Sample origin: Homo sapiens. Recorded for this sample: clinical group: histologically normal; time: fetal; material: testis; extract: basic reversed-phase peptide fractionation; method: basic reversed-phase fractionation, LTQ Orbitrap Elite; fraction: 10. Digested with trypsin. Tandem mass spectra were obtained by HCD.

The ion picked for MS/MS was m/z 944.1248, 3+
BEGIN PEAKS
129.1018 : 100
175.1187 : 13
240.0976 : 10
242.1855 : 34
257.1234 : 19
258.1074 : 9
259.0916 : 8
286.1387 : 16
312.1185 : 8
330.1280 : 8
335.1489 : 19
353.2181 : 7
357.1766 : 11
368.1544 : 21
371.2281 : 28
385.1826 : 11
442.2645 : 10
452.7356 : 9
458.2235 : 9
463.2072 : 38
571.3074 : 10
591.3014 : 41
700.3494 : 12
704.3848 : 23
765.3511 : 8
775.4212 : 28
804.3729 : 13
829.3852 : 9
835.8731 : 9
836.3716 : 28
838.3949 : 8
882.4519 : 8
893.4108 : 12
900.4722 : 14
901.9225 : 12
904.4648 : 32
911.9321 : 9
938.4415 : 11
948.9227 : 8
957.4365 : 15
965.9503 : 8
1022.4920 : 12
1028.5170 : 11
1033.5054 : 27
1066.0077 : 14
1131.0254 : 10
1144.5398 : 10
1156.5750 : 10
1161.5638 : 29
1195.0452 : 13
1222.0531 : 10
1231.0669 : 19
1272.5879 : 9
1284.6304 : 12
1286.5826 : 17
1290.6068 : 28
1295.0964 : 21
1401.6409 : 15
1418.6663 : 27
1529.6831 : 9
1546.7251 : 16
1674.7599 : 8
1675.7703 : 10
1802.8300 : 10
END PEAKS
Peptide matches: {"LKEAEESLQQQQQEQEEALKQC[+57.0215]R": 0.99}
Formula: C115H192N36O45S
Monoisotopic mass: 2829.3563 Da
Taxon: Homo sapiens
Measured neutral mass: 2829.353 Da
Identified fragments:
  175.1187 y1
  240.0976 internal-QE-H2O
  242.1855 b2
  257.1234 internal-QQ
  258.1074 internal-QE
  259.0916 internal-EE
  312.1185 internal-EAE-H2O
  330.1280 internal-EAE
  335.1489 y2
  353.2181 b3-H2O
  371.2281 b3
  385.1826 internal-QQQ
  442.2645 b4
  452.7356 y7++
  458.2235 internal-KEAE
  463.2072 y3
  571.3074 b5
  591.3014 y4
  700.3494 b6
  704.3848 y5
  765.3511 y12-NH3++
  775.4212 y6
  829.3852 y13-NH3++
  882.4519 b8-H2O
  893.4108 y14-NH3++
  900.4722 b8
  901.9225 y14++
  904.4648 y7
  938.4415 precursor-NH3+++
  957.4365 y15-NH3++
  965.9503 y15++
  1022.4920 y16++
  1028.5170 b9
  1033.5054 y8
  1066.0077 y17++
  1144.5398 y9-NH3
  1156.5750 b10
  1161.5638 y9
  1195.0452 y19++
  1222.0531 y20-NH3++
  1272.5879 y10-H2O
  1284.6304 b11
  1286.5826 y21-NH3++
  1290.6068 y10
  1295.0964 y21++
  1401.6409 y11-NH3
  1418.6663 y11
  1529.6831 y12-NH3
  1546.7251 y12
  1802.8300 y14